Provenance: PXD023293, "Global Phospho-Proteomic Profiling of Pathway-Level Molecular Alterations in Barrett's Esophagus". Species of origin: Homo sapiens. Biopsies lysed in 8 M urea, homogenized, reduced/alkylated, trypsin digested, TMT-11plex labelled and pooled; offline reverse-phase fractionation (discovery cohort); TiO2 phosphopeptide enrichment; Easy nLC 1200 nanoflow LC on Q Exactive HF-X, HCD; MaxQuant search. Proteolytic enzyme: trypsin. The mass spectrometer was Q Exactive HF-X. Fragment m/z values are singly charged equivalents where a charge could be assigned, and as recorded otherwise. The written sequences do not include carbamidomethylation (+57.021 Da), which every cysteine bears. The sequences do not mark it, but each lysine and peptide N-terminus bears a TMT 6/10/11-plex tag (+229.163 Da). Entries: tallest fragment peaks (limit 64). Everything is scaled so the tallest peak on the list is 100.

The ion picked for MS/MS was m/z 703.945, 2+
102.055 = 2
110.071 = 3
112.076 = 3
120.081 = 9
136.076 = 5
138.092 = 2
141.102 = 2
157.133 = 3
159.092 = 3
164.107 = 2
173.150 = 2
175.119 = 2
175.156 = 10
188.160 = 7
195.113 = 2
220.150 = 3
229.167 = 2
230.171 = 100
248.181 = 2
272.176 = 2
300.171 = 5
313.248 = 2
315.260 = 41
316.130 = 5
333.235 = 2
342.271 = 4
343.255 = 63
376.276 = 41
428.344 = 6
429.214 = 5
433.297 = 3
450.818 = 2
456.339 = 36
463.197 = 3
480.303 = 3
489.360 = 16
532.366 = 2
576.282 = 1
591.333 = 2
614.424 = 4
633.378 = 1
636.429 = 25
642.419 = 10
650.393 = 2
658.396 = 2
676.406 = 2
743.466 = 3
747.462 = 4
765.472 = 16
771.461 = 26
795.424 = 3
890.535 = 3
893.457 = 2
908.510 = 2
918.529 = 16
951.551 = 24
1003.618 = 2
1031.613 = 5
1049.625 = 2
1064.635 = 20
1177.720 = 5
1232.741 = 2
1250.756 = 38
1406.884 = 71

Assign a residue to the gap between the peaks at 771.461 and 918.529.
Between the peaks lies a gap of 147.068, matching phenylalanine (F), for which the residue mass is 147.068.

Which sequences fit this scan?
  IIWQ(+0.98)FIK [99%]

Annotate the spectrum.
230.171  cleaved tag
1406.884  precursor
343.255  b(1)
315.260  a(1)
376.276  y(1)
456.339  b(2)
771.461  b(4)
636.429  y(3)
951.551  y(5)
1064.635  y(6)
918.529  b(5)
489.360  y(2)
765.472  y(4)
642.419  b(3)
120.081  F immonium
428.344  a(2)
1031.613  b(6)
429.214  int(IWQ(+0.98))
300.171  int(IW)
316.130  int(WQ(+0.98))
614.424  a(3)
747.462  y(4)-H2O
463.197  int(WQ(+0.98)F)
743.466  a(4)
890.535  a(5)
159.092  W immonium
272.176  int(IW-CO)
1003.618  a(6)
576.282  int(IWQ(+0.98)F)

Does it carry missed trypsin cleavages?
No, none.

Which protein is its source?
Isocitrate dehydrogenase [NADP], mitochondrial (IDH2, P48735), residues 61 to 67.